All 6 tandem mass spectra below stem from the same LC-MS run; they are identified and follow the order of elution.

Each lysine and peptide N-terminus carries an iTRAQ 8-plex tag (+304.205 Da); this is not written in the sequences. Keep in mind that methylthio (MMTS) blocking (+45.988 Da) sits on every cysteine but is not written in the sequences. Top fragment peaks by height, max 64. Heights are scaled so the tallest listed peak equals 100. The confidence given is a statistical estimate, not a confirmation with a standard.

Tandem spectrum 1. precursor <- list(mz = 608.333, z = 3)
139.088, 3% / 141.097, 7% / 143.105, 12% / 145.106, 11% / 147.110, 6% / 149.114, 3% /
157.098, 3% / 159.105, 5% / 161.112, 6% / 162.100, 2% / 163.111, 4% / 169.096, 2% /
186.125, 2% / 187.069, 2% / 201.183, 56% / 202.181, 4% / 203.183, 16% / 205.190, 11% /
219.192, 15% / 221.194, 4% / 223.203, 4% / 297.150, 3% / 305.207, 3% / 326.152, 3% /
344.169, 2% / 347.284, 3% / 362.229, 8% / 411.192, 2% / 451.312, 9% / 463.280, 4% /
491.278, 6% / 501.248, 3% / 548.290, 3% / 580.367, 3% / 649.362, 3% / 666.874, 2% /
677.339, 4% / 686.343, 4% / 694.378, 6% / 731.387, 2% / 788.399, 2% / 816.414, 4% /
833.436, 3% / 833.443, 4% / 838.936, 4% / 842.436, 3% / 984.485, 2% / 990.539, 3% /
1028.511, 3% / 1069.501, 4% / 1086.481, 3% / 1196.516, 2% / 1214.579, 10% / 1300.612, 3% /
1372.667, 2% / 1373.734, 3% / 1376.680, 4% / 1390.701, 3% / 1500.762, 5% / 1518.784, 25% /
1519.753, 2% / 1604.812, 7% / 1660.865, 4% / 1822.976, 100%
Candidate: GEGERPAQNEK
Conf.: probable
Competing matches: none found
Theoretical neutral mass: 1821.9794 Da
Bonds covered: 7 of 10
Source protein: Heterogeneous nuclear ribonucleoprotein M (HNRNPM, P52272)
Species: Homo sapiens
Identified fragments:
139.088, 3% (n/a) / 141.097, 7% (n/a) / 143.105, 12% (n/a) / 145.106, 11% (n/a) / 147.110, 6% (n/a) / 149.114, 3% (n/a) /
157.098, 3% (n/a) / 159.105, 5% (n/a) / 161.112, 6% (n/a) / 162.100, 2% (n/a) / 163.111, 4% (n/a) / 169.096, 2% (n/a) /
186.125, 2% (n/a) / 187.069, 2% (n/a) / 201.183, 56% (n/a) / 202.181, 4% (n/a) / 203.183, 16% (n/a) / 205.190, 11% (n/a) /
219.192, 15% (n/a) / 221.194, 4% (n/a) / 223.203, 4% (n/a) / 297.150, 3% (n/a) / 305.207, 3% (n/a) / 326.152, 3% (n/a) /
344.169, 2% (n/a) / 347.284, 3% (n/a) / 362.229, 8% (b1) / 411.192, 2% (n/a) / 451.312, 9% (y1) / 463.280, 4% (a2) /
491.278, 6% (b2) / 501.248, 3% (n/a) / 548.290, 3% (b3) / 580.367, 3% (y2) / 649.362, 3% (n/a) / 666.874, 2% (y9++) /
677.339, 4% (b4) / 686.343, 4% (n/a) / 694.378, 6% (n/a) / 731.387, 2% (y10++) / 788.399, 2% (n/a) / 816.414, 4% (b5-NH3) /
833.436, 3% (n/a) / 833.443, 4% (b5) / 838.936, 4% (n/a) / 842.436, 3% (n/a) / 984.485, 2% (n/a) / 990.539, 3% (y6) /
1028.511, 3% (n/a) / 1069.501, 4% (n/a) / 1086.481, 3% (n/a) / 1196.516, 2% (n/a) / 1214.579, 10% (n/a) / 1300.612, 3% (n/a) /
1372.667, 2% (b10) / 1373.734, 3% (n/a) / 1376.680, 4% (n/a) / 1390.701, 3% (n/a) / 1500.762, 5% (n/a) / 1518.784, 25% (n/a) /
1519.753, 2% (n/a) / 1604.812, 7% (n/a) / 1660.865, 4% (n/a) / 1822.976, 100% (precursor)

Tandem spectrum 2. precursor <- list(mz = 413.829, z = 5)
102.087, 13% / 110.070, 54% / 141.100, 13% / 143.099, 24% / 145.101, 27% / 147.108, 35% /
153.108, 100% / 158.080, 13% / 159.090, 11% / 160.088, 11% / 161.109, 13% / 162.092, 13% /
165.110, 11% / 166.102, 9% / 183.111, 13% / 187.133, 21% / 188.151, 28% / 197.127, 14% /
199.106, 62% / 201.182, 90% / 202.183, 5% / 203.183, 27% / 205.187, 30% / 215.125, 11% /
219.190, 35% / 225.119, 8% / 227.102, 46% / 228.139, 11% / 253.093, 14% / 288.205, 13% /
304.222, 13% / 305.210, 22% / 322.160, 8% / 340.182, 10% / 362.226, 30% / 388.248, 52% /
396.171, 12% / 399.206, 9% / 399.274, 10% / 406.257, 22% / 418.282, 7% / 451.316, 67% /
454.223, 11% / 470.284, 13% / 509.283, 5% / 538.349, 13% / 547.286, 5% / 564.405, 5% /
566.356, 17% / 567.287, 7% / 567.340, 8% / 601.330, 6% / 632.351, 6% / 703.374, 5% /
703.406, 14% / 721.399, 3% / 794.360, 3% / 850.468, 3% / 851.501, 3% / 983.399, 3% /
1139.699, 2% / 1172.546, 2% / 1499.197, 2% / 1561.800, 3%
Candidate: TPELNLDQFHDK
Conf.: secure
Competing matches: none found
Theoretical neutral mass: 2064.1101 Da
Bonds covered: 7 of 11
Source protein: Calnexin (CANX, P27824)
Species: Homo sapiens
Identified fragments:
102.087, 13% (n/a) / 110.070, 54% (immonium H) / 141.100, 13% (n/a) / 143.099, 24% (n/a) / 145.101, 27% (n/a) / 147.108, 35% (n/a) /
153.108, 100% (n/a) / 158.080, 13% (n/a) / 159.090, 11% (n/a) / 160.088, 11% (n/a) / 161.109, 13% (n/a) / 162.092, 13% (n/a) /
165.110, 11% (n/a) / 166.102, 9% (n/a) / 183.111, 13% (n/a) / 187.133, 21% (n/a) / 188.151, 28% (n/a) / 197.127, 14% (n/a) /
199.106, 62% (n/a) / 201.182, 90% (n/a) / 202.183, 5% (n/a) / 203.183, 27% (n/a) / 205.187, 30% (n/a) / 215.125, 11% (n/a) /
219.190, 35% (n/a) / 225.119, 8% (n/a) / 227.102, 46% (n/a) / 228.139, 11% (n/a) / 253.093, 14% (n/a) / 288.205, 13% (n/a) /
304.222, 13% (n/a) / 305.210, 22% (cleaved tag) / 322.160, 8% (n/a) / 340.182, 10% (n/a) / 362.226, 30% (n/a) / 388.248, 52% (n/a) /
396.171, 12% (n/a) / 399.206, 9% (n/a) / 399.274, 10% (n/a) / 406.257, 22% (b1) / 418.282, 7% (n/a) / 451.316, 67% (y1) /
454.223, 11% (n/a) / 470.284, 13% (n/a) / 509.283, 5% (n/a) / 538.349, 13% (n/a) / 547.286, 5% (y6++) / 564.405, 5% (n/a) /
566.356, 17% (y2) / 567.287, 7% (n/a) / 567.340, 8% (n/a) / 601.330, 6% (n/a) / 632.351, 6% (b3) / 703.374, 5% (n/a) /
703.406, 14% (y3) / 721.399, 3% (n/a) / 794.360, 3% (n/a) / 850.468, 3% (y4) / 851.501, 3% (n/a) / 983.399, 3% (n/a) /
1139.699, 2% (n/a) / 1172.546, 2% (n/a) / 1499.197, 2% (n/a) / 1561.800, 3% (n/a)

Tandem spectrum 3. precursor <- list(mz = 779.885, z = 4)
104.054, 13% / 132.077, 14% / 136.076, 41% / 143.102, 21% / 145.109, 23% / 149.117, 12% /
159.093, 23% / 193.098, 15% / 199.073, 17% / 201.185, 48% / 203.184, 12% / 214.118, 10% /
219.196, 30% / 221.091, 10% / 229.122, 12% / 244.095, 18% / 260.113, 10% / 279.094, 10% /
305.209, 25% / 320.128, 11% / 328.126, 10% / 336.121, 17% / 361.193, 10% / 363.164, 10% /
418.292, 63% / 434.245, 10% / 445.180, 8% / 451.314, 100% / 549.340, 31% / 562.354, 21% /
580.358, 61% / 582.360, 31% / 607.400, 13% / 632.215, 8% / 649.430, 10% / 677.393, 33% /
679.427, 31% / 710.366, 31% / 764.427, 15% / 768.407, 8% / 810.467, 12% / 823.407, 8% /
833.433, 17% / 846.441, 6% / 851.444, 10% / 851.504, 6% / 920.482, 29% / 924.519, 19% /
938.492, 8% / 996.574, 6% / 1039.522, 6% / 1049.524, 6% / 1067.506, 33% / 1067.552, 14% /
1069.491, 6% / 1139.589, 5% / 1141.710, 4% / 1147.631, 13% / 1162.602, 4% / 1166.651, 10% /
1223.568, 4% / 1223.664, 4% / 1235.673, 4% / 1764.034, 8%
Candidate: IMQSSSEVGYDAMAGDFVNMVEK
Conf.: secure
Competing matches: none found
Theoretical neutral mass: 3115.5126 Da
Bonds covered: 12 of 22
Source protein: 60 kDa heat shock protein, mitochondrial (HSPD1, P10809)
Species: Homo sapiens
Identified fragments:
104.054, 13% (immonium M) / 132.077, 14% (n/a) / 136.076, 41% (immonium Y) / 143.102, 21% (n/a) / 145.109, 23% (n/a) / 149.117, 12% (n/a) /
159.093, 23% (n/a) / 193.098, 15% (internal GY-CO) / 199.073, 17% (n/a) / 201.185, 48% (n/a) / 203.184, 12% (n/a) / 214.118, 10% (internal VN) /
219.196, 30% (n/a) / 221.091, 10% (internal GY) / 229.122, 12% (n/a) / 244.095, 18% (n/a) / 260.113, 10% (n/a) / 279.094, 10% (internal YD) /
305.209, 25% (cleaved tag) / 320.128, 11% (n/a) / 328.126, 10% (n/a) / 336.121, 17% (internal GYD) / 361.193, 10% (n/a) / 363.164, 10% (n/a) /
418.292, 63% (b1) / 434.245, 10% (n/a) / 445.180, 8% (n/a) / 451.314, 100% (y1) / 549.340, 31% (b2) / 562.354, 21% (y2-H2O) /
580.358, 61% (y2) / 582.360, 31% (n/a) / 607.400, 13% (n/a) / 632.215, 8% (n/a) / 649.430, 10% (n/a) / 677.393, 33% (b3) /
679.427, 31% (y3) / 710.366, 31% (n/a) / 764.427, 15% (b4) / 768.407, 8% (n/a) / 810.467, 12% (y4) / 823.407, 8% (n/a) /
833.433, 17% (b5-H2O) / 846.441, 6% (n/a) / 851.444, 10% (b5) / 851.504, 6% (n/a) / 920.482, 29% (b6-H2O) / 924.519, 19% (y5) /
938.492, 8% (b6) / 996.574, 6% (n/a) / 1039.522, 6% (n/a) / 1049.524, 6% (b7-H2O) / 1067.506, 33% (n/a) / 1067.552, 14% (b7) /
1069.491, 6% (n/a) / 1139.589, 5% (n/a) / 1141.710, 4% (n/a) / 1147.631, 13% (n/a) / 1162.602, 4% (n/a) / 1166.651, 10% (n/a) /
1223.568, 4% (n/a) / 1223.664, 4% (n/a) / 1235.673, 4% (n/a) / 1764.034, 8% (n/a)

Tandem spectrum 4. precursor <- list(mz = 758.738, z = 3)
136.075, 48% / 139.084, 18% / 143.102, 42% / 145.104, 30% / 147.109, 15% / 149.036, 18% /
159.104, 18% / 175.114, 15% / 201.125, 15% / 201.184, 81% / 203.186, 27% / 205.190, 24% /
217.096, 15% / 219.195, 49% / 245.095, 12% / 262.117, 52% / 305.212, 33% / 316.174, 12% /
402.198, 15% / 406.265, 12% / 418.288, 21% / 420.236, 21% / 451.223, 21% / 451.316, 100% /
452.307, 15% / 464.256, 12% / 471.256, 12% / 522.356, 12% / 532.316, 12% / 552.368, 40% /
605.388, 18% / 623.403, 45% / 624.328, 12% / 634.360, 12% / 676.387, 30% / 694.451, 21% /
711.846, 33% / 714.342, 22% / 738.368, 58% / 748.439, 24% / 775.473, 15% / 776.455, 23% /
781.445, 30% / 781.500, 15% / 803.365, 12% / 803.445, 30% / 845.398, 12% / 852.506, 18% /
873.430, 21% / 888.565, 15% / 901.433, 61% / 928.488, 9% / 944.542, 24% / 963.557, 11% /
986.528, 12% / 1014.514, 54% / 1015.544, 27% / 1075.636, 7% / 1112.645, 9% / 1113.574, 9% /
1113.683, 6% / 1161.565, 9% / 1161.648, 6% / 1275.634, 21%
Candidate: DFGNYLFNFASAATK
Conf.: secure
Competing matches: none found
Theoretical neutral mass: 2273.1942 Da
Bonds covered: 11 of 14
Source protein: Synapse-associated protein 1 (SYAP1, Q96A49)
Species: Homo sapiens
Identified fragments:
136.075, 48% (immonium Y) / 139.084, 18% (n/a) / 143.102, 42% (n/a) / 145.104, 30% (n/a) / 147.109, 15% (n/a) / 149.036, 18% (n/a) /
159.104, 18% (n/a) / 175.114, 15% (n/a) / 201.125, 15% (n/a) / 201.184, 81% (n/a) / 203.186, 27% (n/a) / 205.190, 24% (n/a) /
217.096, 15% (n/a) / 219.195, 49% (n/a) / 245.095, 12% (n/a) / 262.117, 52% (n/a) / 305.212, 33% (cleaved tag) / 316.174, 12% (n/a) /
402.198, 15% (n/a) / 406.265, 12% (n/a) / 418.288, 21% (n/a) / 420.236, 21% (b1) / 451.223, 21% (n/a) / 451.316, 100% (y1) /
452.307, 15% (n/a) / 464.256, 12% (n/a) / 471.256, 12% (n/a) / 522.356, 12% (n/a) / 532.316, 12% (n/a) / 552.368, 40% (y2) /
605.388, 18% (y3-H2O) / 623.403, 45% (y3) / 624.328, 12% (b3) / 634.360, 12% (n/a) / 676.387, 30% (n/a) / 694.451, 21% (n/a) /
711.846, 33% (n/a) / 714.342, 22% (n/a) / 738.368, 58% (b4) / 748.439, 24% (n/a) / 775.473, 15% (n/a) / 776.455, 23% (n/a) /
781.445, 30% (n/a) / 781.500, 15% (n/a) / 803.365, 12% (n/a) / 803.445, 30% (n/a) / 845.398, 12% (n/a) / 852.506, 18% (y6) /
873.430, 21% (n/a) / 888.565, 15% (n/a) / 901.433, 61% (b5) / 928.488, 9% (n/a) / 944.542, 24% (n/a) / 963.557, 11% (n/a) /
986.528, 12% (a6) / 1014.514, 54% (b6) / 1015.544, 27% (n/a) / 1075.636, 7% (n/a) / 1112.645, 9% (n/a) / 1113.574, 9% (n/a) /
1113.683, 6% (n/a) / 1161.565, 9% (b7) / 1161.648, 6% (n/a) / 1275.634, 21% (b8)

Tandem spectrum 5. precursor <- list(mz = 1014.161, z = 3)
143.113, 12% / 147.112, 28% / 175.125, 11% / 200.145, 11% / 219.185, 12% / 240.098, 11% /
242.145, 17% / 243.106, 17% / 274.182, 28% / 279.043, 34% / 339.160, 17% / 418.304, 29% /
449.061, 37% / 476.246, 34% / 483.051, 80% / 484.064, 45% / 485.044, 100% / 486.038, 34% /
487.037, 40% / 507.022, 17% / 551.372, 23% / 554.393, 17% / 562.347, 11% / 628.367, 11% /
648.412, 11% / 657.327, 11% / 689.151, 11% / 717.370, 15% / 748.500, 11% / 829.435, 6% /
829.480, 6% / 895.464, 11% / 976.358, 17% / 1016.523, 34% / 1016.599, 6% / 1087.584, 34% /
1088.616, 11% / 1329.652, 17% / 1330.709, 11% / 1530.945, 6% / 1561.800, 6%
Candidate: LQM(+15.99)EAGLCEEQLNQADALLQSDVR
Conf.: probable
Competing matches: none found
Theoretical neutral mass: 3039.4618 Da
Bonds covered: 7 of 23
Source protein: Plectin (PLEC, Q15149)
Species: Homo sapiens
Identified fragments:
143.113, 12% (n/a) / 147.112, 28% (n/a) / 175.125, 11% (n/a) / 200.145, 11% (n/a) / 219.185, 12% (n/a) / 240.098, 11% (n/a) /
242.145, 17% (n/a) / 243.106, 17% (n/a) / 274.182, 28% (y2) / 279.043, 34% (n/a) / 339.160, 17% (n/a) / 418.304, 29% (b1) /
449.061, 37% (n/a) / 476.246, 34% (y4) / 483.051, 80% (n/a) / 484.064, 45% (n/a) / 485.044, 100% (n/a) / 486.038, 34% (n/a) /
487.037, 40% (n/a) / 507.022, 17% (n/a) / 551.372, 23% (n/a) / 554.393, 17% (n/a) / 562.347, 11% (n/a) / 628.367, 11% (n/a) /
648.412, 11% (n/a) / 657.327, 11% (n/a) / 689.151, 11% (n/a) / 717.370, 15% (y6) / 748.500, 11% (n/a) / 829.435, 6% (n/a) /
829.480, 6% (n/a) / 895.464, 11% (n/a) / 976.358, 17% (n/a) / 1016.523, 34% (y9) / 1016.599, 6% (n/a) / 1087.584, 34% (y10) /
1088.616, 11% (n/a) / 1329.652, 17% (y12) / 1330.709, 11% (n/a) / 1530.945, 6% (n/a) / 1561.800, 6% (n/a)

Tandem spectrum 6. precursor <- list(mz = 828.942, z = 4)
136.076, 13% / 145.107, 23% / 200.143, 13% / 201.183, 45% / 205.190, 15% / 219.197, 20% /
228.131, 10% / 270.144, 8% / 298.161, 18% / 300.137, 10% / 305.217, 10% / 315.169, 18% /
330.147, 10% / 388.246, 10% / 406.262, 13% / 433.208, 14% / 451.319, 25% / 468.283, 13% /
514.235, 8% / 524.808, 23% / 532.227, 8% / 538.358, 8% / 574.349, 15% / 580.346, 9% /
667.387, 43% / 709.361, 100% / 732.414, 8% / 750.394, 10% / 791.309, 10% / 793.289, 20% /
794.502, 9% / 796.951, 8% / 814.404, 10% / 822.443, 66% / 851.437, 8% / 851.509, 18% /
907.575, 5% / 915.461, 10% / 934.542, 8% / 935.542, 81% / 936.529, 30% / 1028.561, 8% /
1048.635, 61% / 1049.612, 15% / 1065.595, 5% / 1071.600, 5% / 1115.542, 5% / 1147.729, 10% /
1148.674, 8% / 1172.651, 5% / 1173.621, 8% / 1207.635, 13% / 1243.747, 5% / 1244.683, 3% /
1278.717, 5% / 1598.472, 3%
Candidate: TTSDLLLVMSNLYSLNAGSLTM(+15.99)SEK
Conf.: probable
Competing matches: none found
Theoretical neutral mass: 3311.7454 Da
Bonds covered: 10 of 24
Source protein: UTP--glucose-1-phosphate uridylyltransferase (UGP2, Q16851)
Species: Homo sapiens
Identified fragments:
136.076, 13% (immonium Y) / 145.107, 23% (n/a) / 200.143, 13% (n/a) / 201.183, 45% (n/a) / 205.190, 15% (n/a) / 219.197, 20% (n/a) /
228.131, 10% (internal NL) / 270.144, 8% (n/a) / 298.161, 18% (n/a) / 300.137, 10% (n/a) / 305.217, 10% (n/a) / 315.169, 18% (n/a) /
330.147, 10% (n/a) / 388.246, 10% (n/a) / 406.262, 13% (b1) / 433.208, 14% (n/a) / 451.319, 25% (y1) / 468.283, 13% (n/a) /
514.235, 8% (n/a) / 524.808, 23% (n/a) / 532.227, 8% (n/a) / 538.358, 8% (n/a) / 574.349, 15% (n/a) / 580.346, 9% (n/a) /
667.387, 43% (y3) / 709.361, 100% (b4) / 732.414, 8% (n/a) / 750.394, 10% (n/a) / 791.309, 10% (n/a) / 793.289, 20% (n/a) /
794.502, 9% (n/a) / 796.951, 8% (n/a) / 814.404, 10% (n/a) / 822.443, 66% (b5) / 851.437, 8% (n/a) / 851.509, 18% (n/a) /
907.575, 5% (n/a) / 915.461, 10% (y5) / 934.542, 8% (n/a) / 935.542, 81% (b6) / 936.529, 30% (n/a) / 1028.561, 8% (y6) /
1048.635, 61% (b7) / 1049.612, 15% (n/a) / 1065.595, 5% (n/a) / 1071.600, 5% (n/a) / 1115.542, 5% (n/a) / 1147.729, 10% (n/a) /
1148.674, 8% (n/a) / 1172.651, 5% (n/a) / 1173.621, 8% (n/a) / 1207.635, 13% (n/a) / 1243.747, 5% (n/a) / 1244.683, 3% (n/a) /
1278.717, 5% (b9) / 1598.472, 3% (n/a)

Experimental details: Sample from Homo sapiens. Sample conditions: strain: Calu-3; material: cells. The sample was digested using trypsin. Measured on TripleTOF 5600.